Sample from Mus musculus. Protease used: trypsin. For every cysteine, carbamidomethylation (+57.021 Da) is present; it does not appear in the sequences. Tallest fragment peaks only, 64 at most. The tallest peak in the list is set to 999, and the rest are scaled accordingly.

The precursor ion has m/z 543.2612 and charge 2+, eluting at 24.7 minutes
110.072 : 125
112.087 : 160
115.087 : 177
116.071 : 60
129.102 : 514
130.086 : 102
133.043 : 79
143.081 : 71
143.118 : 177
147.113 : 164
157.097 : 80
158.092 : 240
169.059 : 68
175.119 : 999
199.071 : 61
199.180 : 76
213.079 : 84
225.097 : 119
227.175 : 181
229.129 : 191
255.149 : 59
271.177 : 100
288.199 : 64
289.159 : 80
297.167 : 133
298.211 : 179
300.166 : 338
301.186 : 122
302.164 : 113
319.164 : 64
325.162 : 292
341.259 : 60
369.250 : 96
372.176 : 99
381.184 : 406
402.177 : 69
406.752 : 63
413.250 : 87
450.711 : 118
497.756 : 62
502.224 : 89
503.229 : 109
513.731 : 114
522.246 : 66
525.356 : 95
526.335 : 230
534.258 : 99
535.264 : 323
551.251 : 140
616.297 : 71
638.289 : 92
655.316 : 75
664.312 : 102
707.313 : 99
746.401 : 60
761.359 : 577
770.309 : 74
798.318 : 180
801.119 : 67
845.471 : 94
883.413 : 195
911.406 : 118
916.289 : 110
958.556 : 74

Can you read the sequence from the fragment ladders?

The precursor is at m/z 543.2612, its charge is 2+, and its neutral mass is 1084.508 Da.

y ions: C-terminus first, starting mass water plus a proton (19.018):
y1 175.119: +156.101 = R
y2 288.199: +113.080 = L/I
y4 535.264: +247.065 = a gap consistent with C(+57.02) + S
y5 664.312: +129.048 = E
y6 761.359: +97.047 = P
Delta mass, final y ion to intact peptide (MH+): 324.16 = an unread stretch

b ladder, read from the N-terminal end, beginning with a proton (1.007):
b? 169.059: +168.052 = an unread stretch
b? 325.162: +156.103 = R
b? 551.251: +226.089 = a gap consistent with E + P
b? 638.289: +87.038 = S
b? 798.318: +160.029 = C(+57.02)
b? 911.406: +113.088 = L/I
How far from the last b ion to MH+ minus water? 156.10 = R

Partial sequence: [gap 168.052]RPESCLR. I and L are not distinguished.

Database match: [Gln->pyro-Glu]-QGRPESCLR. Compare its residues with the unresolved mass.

[Gln->pyro-Glu]-QG accounts for the 168.052 gap (calc. 168.053).
Whole peptide: calculated 1084.508 Da, measured 1084.508.

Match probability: 99%
Assigned peaks: 112.09 is imm(R-NH3) | 133.04 is imm(C(cam)) | 158.09 is y1-NH3 | 169.06 is b2 | 175.12 is y1 | 271.18 is y2-NH3 | 288.20 is y2 | 297.17 is a3 | 325.16 is b3 | 372.18 is y6-H2O++ | 381.18 is y6++ | 534.26 is precursor-H2O++ | 535.26 is y4 | 551.25 is b5 | 638.29 is b6 | 664.31 is y5 | 761.36 is y6 | 798.32 is b7 | 883.41 is a8 | 911.41 is b8